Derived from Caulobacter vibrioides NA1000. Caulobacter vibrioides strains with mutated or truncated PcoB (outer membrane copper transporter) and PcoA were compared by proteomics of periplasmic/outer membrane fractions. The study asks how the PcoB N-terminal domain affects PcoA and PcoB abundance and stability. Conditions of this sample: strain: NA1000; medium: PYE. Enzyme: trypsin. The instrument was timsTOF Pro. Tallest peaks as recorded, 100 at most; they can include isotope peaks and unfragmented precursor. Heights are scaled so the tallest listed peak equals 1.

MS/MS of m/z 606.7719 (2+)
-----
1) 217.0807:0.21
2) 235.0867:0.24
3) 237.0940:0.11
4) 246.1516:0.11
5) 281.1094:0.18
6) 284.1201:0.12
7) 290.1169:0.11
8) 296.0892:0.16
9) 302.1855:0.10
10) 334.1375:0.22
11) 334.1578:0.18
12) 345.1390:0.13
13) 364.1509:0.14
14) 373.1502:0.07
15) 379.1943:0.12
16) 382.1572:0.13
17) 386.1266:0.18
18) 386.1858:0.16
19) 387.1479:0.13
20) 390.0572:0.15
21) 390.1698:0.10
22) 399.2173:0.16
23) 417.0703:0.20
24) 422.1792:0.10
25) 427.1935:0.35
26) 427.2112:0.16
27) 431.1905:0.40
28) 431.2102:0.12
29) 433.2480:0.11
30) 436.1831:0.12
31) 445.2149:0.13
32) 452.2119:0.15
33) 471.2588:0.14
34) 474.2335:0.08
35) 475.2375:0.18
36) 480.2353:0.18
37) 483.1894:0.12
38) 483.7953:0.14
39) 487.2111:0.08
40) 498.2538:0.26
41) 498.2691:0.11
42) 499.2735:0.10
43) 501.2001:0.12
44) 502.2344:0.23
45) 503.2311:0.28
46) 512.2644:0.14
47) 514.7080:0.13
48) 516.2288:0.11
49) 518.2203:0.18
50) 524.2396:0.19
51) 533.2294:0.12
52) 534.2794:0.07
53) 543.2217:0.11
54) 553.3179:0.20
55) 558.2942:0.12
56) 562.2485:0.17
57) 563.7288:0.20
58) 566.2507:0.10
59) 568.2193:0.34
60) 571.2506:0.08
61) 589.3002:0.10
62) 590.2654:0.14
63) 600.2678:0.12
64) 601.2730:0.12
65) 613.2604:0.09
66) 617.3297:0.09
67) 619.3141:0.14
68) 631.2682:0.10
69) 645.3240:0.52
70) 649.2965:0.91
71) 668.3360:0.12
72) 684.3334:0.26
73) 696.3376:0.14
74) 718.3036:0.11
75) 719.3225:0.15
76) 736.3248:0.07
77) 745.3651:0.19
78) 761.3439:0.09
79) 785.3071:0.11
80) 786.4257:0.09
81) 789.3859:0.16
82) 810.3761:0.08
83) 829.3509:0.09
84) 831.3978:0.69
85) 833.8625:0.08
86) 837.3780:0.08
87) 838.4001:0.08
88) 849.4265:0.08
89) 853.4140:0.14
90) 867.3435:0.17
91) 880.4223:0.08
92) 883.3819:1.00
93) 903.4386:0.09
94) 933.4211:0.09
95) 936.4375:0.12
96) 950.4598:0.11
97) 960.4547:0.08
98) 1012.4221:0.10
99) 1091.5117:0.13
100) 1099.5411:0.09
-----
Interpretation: SLEPAFDAFSE - 99%
Mods: none; Molecular formula: C55H77N11O20; Matched intensity: 33%; Backbone bonds with an ion: 6 of 10; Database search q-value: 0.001; Precursor neutral mass: 1211.529 Da; Peptide ends: one end was not made by the enzyme
Ions assigned: 382.1572 -> y3, 568.2193 -> y5, 883.3819 -> y8, 1012.4221 -> y9, 427.2112 -> b4, 498.2538 -> b5, 645.3240 -> b6, 831.3978 -> b8, 217.0807 -> y2-18, 364.1509 -> y3-18, 480.2353 -> b5-18, 960.4547 -> b9-18, 617.3297 -> a6, 334.1375 -> int AFD, 431.1905 -> int PAFD, 649.2965 -> int PAFDAF